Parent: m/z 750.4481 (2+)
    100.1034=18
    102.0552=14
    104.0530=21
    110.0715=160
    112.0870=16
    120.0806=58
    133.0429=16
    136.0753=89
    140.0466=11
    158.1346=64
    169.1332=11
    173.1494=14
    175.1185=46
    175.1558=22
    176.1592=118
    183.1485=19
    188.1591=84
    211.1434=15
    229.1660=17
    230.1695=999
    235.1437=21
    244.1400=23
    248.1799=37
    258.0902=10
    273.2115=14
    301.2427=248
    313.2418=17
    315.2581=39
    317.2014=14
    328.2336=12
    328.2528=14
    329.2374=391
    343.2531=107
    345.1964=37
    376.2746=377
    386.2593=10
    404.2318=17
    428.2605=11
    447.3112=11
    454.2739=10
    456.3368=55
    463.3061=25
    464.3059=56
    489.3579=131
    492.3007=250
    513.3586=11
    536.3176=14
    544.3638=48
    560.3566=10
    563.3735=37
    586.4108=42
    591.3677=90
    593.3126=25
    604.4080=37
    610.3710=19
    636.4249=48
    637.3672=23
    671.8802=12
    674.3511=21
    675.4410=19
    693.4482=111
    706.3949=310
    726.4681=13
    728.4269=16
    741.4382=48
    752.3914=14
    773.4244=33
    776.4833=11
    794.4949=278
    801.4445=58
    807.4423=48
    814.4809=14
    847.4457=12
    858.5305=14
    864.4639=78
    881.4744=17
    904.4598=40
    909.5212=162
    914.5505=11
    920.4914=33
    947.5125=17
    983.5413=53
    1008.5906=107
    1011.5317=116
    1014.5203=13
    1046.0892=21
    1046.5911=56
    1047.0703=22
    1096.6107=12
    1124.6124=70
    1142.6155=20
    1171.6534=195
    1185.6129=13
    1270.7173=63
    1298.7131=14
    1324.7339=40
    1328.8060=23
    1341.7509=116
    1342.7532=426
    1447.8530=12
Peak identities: 376.2746 (y1 +K[TMT6plex]), 489.3579 (y2 +L), 636.4249 (y3 +F), 693.4482 (y4 +G), 794.4949 (y5 +T), 909.5212 (y6 +D), 1008.5906 (y7 +V), 1171.6534 (y8 +Y), 329.2374 (b1 +[TMT6plex]-V), 492.3007 (b2 +Y), 591.3677 (b3 +V), 706.3949 (b4 +D), 807.4423 (b5 +T), 864.4639 (b6 +G), 1011.5317 (b7 +F), 1124.6124 (b8 +L), 675.4410 (y4-H2O), 776.4833 (y5-H2O), 301.2427 (a1), 464.3059 (a2), 563.3735 (a3), 983.5413 (a7), 741.4382 (precursor-H2O 2+), 120.0806 (Imm-F), 136.0753 (Imm-Y), 230.1695 (intact tag)
First choice: [TMT6plex]-VYVDTGFLK[TMT6plex]
Probability: 99%
Also possible: -
Molecular formula: C66[13C]8H116N12[15N]2O18
Theoretical neutral mass: 1498.8801 Da
Precursor error: +1.0 ppm
Organism: Nematostella vectensis
Precursor neutral mass: 1498.882 Da
Residues whose order the peaks leave open: none

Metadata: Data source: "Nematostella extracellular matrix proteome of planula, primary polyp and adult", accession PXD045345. Sample organism: Nematostella vectensis. Protease used: trypsin. Instrument = Q Exactive.